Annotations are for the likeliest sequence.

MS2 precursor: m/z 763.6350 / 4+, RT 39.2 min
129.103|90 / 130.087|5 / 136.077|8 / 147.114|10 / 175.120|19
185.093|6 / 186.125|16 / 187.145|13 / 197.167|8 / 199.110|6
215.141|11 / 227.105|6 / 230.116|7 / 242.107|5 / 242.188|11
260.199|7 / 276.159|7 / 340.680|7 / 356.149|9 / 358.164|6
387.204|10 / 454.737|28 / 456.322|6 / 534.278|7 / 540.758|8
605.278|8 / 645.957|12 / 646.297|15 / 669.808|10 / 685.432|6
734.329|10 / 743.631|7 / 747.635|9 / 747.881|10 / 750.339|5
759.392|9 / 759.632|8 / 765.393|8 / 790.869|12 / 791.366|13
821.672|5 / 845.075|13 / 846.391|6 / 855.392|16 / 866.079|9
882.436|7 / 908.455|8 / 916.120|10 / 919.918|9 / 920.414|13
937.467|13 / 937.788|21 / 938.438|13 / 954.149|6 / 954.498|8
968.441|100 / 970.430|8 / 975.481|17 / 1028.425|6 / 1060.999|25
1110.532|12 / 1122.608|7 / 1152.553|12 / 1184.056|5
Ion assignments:
136.077,imm Y
175.120,y1
186.125,internal GK
187.145,internal LT-CO
199.110,internal PE-CO
215.141,internal LT
227.105,internal PE
230.116,internal TQ
242.188,b2
276.159,y4++
340.680,y5++
356.149,internal PEE
358.164,internal VEE
454.737,y7++
456.322,b4
534.278,y4-NH3
540.758,y9++
605.278,y10++
645.957,y16+++
646.297,y16+++ M+1
669.808,y11++
685.432,b6
734.329,y12++
747.635,precursor-CH4SO++++
747.881,precursor-CH4SO++++ M+1
790.869,y13++
791.366,y13++ M+1
846.391,y14-H2O++
855.392,y14++
866.079,y22+++
908.455,y7
919.918,y15++
920.414,y15++ M+1
968.441,y16++
1060.999,y18++
1110.532,y19++
1184.056,y20++
Sequence: KLTLTQM(+15.99)VGKPEELEEEGDVEEGYRR
Chance of being right: 0.99
Formula: C129H211N35O48S
Precursor error: +7.9 ppm
Bonds covered: 17 of 25
Source protein: DNA repair endonuclease XPF (ERCC4, Q92889)
Position in protein: 491-516
Measured neutral mass: 3050.511 Da

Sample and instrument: Sample source (organism): Homo sapiens. The sample: strain: HEK293T; material: cells; genotype: stable expression of C-terminal SFB-tagged SLX4IP; treatment: untreated; extract: tandem affinity purification (streptavidin and S-protein beads). Peptides were generated by digestion with trypsin. The spectra come from Q Exactive, and fragmentation was by HCD.